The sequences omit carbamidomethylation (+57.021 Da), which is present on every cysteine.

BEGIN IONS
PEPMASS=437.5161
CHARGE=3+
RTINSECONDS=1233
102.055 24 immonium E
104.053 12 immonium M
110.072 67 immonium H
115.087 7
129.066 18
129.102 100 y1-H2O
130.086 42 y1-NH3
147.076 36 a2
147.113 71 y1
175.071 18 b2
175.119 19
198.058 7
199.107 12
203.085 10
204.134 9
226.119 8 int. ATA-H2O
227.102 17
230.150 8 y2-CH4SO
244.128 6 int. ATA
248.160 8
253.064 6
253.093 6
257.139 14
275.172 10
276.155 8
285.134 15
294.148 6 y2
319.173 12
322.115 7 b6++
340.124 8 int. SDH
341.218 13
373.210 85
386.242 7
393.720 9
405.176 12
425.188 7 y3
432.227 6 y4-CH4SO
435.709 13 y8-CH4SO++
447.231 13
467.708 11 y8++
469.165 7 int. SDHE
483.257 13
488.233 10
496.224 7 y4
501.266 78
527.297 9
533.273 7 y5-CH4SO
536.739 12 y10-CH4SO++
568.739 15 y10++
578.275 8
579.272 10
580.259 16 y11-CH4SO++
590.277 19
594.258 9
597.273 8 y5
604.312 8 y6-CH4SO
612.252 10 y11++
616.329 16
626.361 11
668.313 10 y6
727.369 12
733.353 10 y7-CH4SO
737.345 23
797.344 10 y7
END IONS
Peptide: SSSDHEATAMM[Oxidation]K
P(correct): 90%
Runners-up: SSSDHEATAM[Oxidation]MK 5%
Elemental formula: C50H83N15O22S2
Error: -1.1 ppm
Matched intensity: 52%
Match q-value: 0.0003
Species: Mus musculus
Neutral mass: 1309.526 Da
Order not fixed by the main ion series: S3-D4
Looks chimeric with: SGLKDPEK (2+), giving 276.155 -> y2, 373.210 -> y3, 386.242 -> b4, 488.233 -> y4, 501.266 -> b5, 616.329 -> y5

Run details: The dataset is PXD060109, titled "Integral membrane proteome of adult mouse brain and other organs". The sample derives from Mus musculus. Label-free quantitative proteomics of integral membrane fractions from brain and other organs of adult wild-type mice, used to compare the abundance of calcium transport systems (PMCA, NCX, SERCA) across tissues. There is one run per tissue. Experimental condition: genotype: wild type; material: heart; extract: integral membrane fraction (carbonate-extracted); time: adult. Digestion was done with trypsin.